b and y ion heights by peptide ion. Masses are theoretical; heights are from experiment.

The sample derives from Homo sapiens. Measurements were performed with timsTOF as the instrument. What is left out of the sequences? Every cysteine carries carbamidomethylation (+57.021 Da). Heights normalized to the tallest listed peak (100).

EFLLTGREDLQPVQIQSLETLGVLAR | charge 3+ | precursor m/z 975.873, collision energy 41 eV
[
390.202,39.9 = b3
503.286,27.3 = b4
515.330,100.0 = y5
628.414,47.5 = y6
729.462,41.0 = y7
749.899,45.4 = b13^2
813.928,45.9 = b14^2
817.457,10.9 = b7
870.470,49.2 = b15^2
1061.526,34.4 = b9
1186.679,25.1 = y11
1299.763,37.7 = y12
1302.669,22.4 = b11
]

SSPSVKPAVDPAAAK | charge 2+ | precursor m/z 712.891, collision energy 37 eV
[
289.187,93.9 = y3
359.156,56.1 = b4
457.277,100.0 = y5
458.225,61.5 = b5
572.304,50.7 = y6
586.320,33.8 = b6
671.372,25.7 = y7
742.409,36.5 = y8
839.462,46.6 = y9
967.557,31.1 = y10
968.505,49.3 = b10
1066.625,17.6 = y11
1136.595,14.2 = b12
1153.658,27.0 = y12
1207.632,35.1 = b13
]

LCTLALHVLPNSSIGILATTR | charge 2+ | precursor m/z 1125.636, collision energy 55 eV
[
375.170,66.7 = b3
559.291,55.2 = b5
672.375,100.0 = b6
809.434,41.9 = b7
844.525,51.4 = y8
908.502,57.1 = b8
1021.586,37.1 = b9
1229.685,69.5 = y12
]

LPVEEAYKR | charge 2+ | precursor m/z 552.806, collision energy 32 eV
[
439.255,25.1 = b4
466.277,17.3 = y3
537.314,31.7 = y4
568.298,21.0 = b5
639.335,16.9 = b6
666.357,10.3 = y5
795.400,100.0 = y6
894.468,75.3 = y7
991.521,27.6 = y8
]

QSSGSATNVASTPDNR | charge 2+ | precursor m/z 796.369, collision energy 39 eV
[
289.162,62.1 = y2
360.151,42.7 = b4
447.183,45.2 = b5
501.242,66.9 = y4
602.289,90.3 = y5
689.321,7.3 = y6
760.358,100.0 = y7
832.380,8.9 = b9
859.427,25.0 = y8
903.417,41.1 = b10
973.470,37.1 = y9
990.449,37.9 = b11
1074.517,62.1 = y10
1145.555,29.8 = y11
]

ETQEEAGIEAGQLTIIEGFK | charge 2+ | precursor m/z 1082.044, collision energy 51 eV
[
351.203,100.0 = y3
359.156,68.9 = b3
480.245,69.7 = y4
488.199,42.0 = b4
593.329,49.6 = y5
617.241,7.6 = b5
688.278,21.0 = b6
706.413,75.6 = y6
745.300,73.9 = b7
807.461,39.5 = y7
858.384,51.3 = b8
920.545,59.7 = y8
987.427,91.6 = b9
1058.464,27.7 = b10
1105.625,64.7 = y10
1176.662,38.6 = y11
1305.705,46.2 = y12
1475.810,21.9 = y14
1570.760,42.8 = b15
]

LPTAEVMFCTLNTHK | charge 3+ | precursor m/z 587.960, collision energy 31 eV
[
385.219,70.6 = y3
437.216,63.0 = y7^2
499.262,39.5 = y4
510.750,89.9 = y8^2
512.271,18.5 = b5
611.340,33.6 = b6
612.346,71.4 = y5
713.394,73.1 = y6
742.380,80.7 = b7
776.368,46.2 = y13^2
824.895,100.0 = y14^2
873.425,58.8 = y7
889.449,36.1 = b8
1020.493,36.1 = y8
1150.527,31.1 = b10
1379.645,47.9 = y11
]

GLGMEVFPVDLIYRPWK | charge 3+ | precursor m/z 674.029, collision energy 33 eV
[
643.866,59.6 = y10^2
717.401,78.0 = y11^2
749.409,35.8 = y5
766.935,100.0 = y12^2
831.456,59.6 = y13^2
862.493,40.4 = y6
925.487,78.0 = y15^2
975.577,41.3 = y7
1090.604,56.9 = y8
1189.673,31.2 = y9
1286.726,25.7 = y10
]

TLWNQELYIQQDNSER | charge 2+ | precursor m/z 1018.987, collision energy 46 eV
[
304.162,100.0 = y2
401.218,66.4 = b3
505.237,51.7 = y4
515.261,58.6 = b4
620.263,40.5 = y5
643.320,44.0 = b5
748.322,59.5 = y6
772.362,35.4 = b6
876.381,81.9 = y7
885.446,19.8 = b7
989.465,49.1 = y8
1048.510,37.9 = b8
1152.528,30.2 = y9
1161.594,23.3 = b9
1265.612,55.2 = y10
1289.652,31.0 = b10
1636.756,19.8 = y13
]

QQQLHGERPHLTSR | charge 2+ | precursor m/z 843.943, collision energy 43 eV
[
257.124,42.4 = b2
476.283,100.0 = y4
635.326,26.4 = b5
692.347,36.8 = b6
710.394,36.8 = y6
1324.687,32.0 = b11
1512.767,24.0 = b13
]

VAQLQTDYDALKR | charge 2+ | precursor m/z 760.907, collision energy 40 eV
[
299.171,74.0 = b3
416.298,61.5 = y3
487.335,88.5 = y4
602.362,50.0 = y5
641.362,76.0 = b6
765.425,100.0 = y6
880.452,45.8 = y7
981.500,46.9 = y8
1034.479,38.5 = b9
1109.559,27.1 = y9
1222.643,55.2 = y10
]

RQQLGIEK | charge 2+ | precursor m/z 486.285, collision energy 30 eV
[
276.155,20.4 = y2
389.239,30.2 = y3
413.226,42.7 = b3
446.261,20.4 = y4
526.310,57.8 = b4
583.331,100.0 = b5
687.404,25.8 = y6
696.415,17.8 = b6
815.462,20.9 = y7
825.458,32.0 = b7
]

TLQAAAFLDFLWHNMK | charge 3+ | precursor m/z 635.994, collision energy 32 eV
[
392.196,78.0 = y3
414.235,77.3 = b4
485.272,38.6 = b5
529.255,43.9 = y4
545.761,59.1 = y8^2
602.303,78.0 = y9^2
675.837,68.9 = y10^2
711.355,49.2 = y11^2
715.334,53.8 = y5
746.874,100.0 = y12^2
782.392,57.6 = y13^2
828.419,37.1 = y6
975.487,21.2 = y7
1090.514,31.8 = y8
]

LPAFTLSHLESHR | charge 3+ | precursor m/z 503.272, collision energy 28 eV
[
312.178,50.9 = y2
399.210,42.2 = y3
489.759,34.2 = y8^2
528.253,50.9 = y4
540.283,53.4 = y9^2
613.817,88.8 = y10^2
641.337,67.1 = y5
649.336,100.0 = y11^2
697.862,57.1 = y12^2
778.395,29.2 = y6
865.427,90.7 = y7
978.512,47.2 = y8
1079.559,6.8 = y9
1226.628,5.6 = y10
]